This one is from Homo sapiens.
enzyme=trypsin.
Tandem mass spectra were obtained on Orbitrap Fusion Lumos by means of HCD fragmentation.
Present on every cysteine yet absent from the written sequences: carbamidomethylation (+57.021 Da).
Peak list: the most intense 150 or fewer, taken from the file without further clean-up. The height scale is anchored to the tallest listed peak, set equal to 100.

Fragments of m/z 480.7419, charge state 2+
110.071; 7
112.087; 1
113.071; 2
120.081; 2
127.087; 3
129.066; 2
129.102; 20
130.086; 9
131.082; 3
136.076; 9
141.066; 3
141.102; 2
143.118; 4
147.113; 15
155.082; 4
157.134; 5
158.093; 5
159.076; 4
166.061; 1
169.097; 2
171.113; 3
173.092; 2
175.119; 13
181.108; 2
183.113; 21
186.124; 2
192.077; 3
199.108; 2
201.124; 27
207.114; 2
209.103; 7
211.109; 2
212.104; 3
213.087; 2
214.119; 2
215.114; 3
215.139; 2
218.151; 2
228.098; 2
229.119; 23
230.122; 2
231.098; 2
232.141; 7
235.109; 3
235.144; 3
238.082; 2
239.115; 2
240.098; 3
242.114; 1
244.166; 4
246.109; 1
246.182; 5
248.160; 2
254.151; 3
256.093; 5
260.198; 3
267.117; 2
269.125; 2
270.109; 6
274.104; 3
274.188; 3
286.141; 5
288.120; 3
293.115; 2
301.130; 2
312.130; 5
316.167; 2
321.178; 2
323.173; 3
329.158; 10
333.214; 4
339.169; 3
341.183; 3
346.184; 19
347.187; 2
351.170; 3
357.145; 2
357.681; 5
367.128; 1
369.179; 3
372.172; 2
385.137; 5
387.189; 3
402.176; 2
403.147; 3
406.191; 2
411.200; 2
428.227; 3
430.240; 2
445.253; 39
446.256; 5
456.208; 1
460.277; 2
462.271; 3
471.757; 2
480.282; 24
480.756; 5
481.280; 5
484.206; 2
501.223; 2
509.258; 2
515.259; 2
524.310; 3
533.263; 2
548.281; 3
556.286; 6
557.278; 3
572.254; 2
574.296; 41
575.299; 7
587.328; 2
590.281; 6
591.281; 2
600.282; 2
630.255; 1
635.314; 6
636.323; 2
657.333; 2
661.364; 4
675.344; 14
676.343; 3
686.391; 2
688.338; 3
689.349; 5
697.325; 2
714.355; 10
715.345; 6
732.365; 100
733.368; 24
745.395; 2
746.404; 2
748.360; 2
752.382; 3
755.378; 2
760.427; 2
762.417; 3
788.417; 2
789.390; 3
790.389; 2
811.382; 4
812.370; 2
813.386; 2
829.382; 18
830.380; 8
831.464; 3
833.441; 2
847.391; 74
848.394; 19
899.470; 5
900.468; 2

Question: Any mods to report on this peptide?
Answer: No, none.

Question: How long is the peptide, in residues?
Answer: A total of 9 residues.

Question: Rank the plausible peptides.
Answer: LDGTEVNGR - very strong, 99%

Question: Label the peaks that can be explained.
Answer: 175.119 y1, 232.141 y2, 346.184 y3, 445.253 y4, 574.296 y5, 675.344 y6, 732.365 y7, 847.391 y8, 229.119 b2, 286.141 b3, 387.189 b4, 158.093 y1-NH3, 215.114 y2-NH3, 329.158 y3-NH3, 428.227 y4-NH3, 556.286 y5-H2O, 657.333 y6-H2O, 714.355 y7-H2O, 715.345 y7-NH3, 357.681 y7-H2O 2+, 829.382 y8-H2O, 211.109 b2-H2O, 369.179 b4-H2O, 201.124 a2, 131.082 internal GT-CO, 141.066 internal GT-H2O, 159.076 internal GT, 186.124 internal VN-CO, 213.087 internal TE-H2O, 214.119 internal VN, 231.098 internal TE, 256.093 internal DGT-H2O, 270.109 internal GTE-H2O, 274.104 internal DGT, 288.120 internal GTE, 403.147 internal DGTE, 112.087 imm. R-NH3, 230.122 b2 isotope, 347.187 y3 isotope, 446.256 y4 isotope, 575.299 y5 isotope, 676.343 y6 isotope, 733.368 y7 isotope, 830.380 y8-H2O isotope, 848.394 y8 isotope

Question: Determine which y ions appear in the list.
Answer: y1, y2, y3, y4, y5, y6, y7 and y8.

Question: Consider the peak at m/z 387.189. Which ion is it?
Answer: Peak at m/z 387.189, assigned b4: the first 4 residues (LDGT), charge 1+.